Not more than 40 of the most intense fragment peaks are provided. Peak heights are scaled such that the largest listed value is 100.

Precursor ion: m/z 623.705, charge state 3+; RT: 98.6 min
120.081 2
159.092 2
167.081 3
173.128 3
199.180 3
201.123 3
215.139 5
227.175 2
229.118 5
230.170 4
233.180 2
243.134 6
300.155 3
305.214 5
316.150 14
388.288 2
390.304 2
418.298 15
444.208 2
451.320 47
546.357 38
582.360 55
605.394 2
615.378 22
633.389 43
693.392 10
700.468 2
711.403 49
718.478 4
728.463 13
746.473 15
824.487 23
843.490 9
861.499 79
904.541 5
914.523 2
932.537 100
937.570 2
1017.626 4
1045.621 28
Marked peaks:
- 173.13: int SL-CO
- 199.18: int LL-CO
- 201.12: int SL
- 215.14: int LE-CO
- 227.18: int LL
- 229.12: int LD
- 243.13: int LE
- 300.16: int LDA
- 305.21: cleaved tag
- 316.15: int SLD
- 390.30: a1
- 418.30: b1
- 444.21: int QSLD
- 451.32: y1
- 546.36: b2
- 582.36: y2
- 605.39: a3
- 615.38: b3-H2O
- 633.39: b3
- 693.39: y3-H2O
- 711.40: y3
- 718.48: a4
- 728.46: b4-H2O
- 746.47: b4
- 824.49: y4
- 843.49: b5-H2O
- 861.50: b5
- 904.54: a6
- 914.52: b6-H2O
- 932.54: b6
- 937.57: y5
- 1017.63: a7
- 1045.62: b7
Ranked matches:
* [+304.2071]-LQSLDALLEMK[+304.2071] (99%)
PTMs: a TMTpro tag on the N-terminus and a TMTpro tag on K11
Elemental formula: C71[13C]14H147N15[15N]4O24S
Monoisotopic mass: 1868.0938 Da
Share of listed intensity explained: 97%
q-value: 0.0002
Protein's organism: Rattus norvegicus
Measured neutral mass: 1868.093 Da

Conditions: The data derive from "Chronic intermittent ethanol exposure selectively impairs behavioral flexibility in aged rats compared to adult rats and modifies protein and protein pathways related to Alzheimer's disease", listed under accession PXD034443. Organism of origin: Rattus norvegicus. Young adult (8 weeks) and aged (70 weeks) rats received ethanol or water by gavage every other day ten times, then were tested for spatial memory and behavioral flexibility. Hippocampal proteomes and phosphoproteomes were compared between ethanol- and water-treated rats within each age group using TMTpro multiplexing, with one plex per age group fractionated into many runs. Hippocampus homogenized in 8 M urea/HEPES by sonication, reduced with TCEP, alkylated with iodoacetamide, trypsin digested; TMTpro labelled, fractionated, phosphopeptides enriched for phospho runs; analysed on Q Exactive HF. Sample details: material: hippocampus; time: aged (70 weeks old at start); tmt mix: ethanol gavage and water gavage rats; fraction: 12. Protease used: trypsin. Instrument = Q Exactive HF.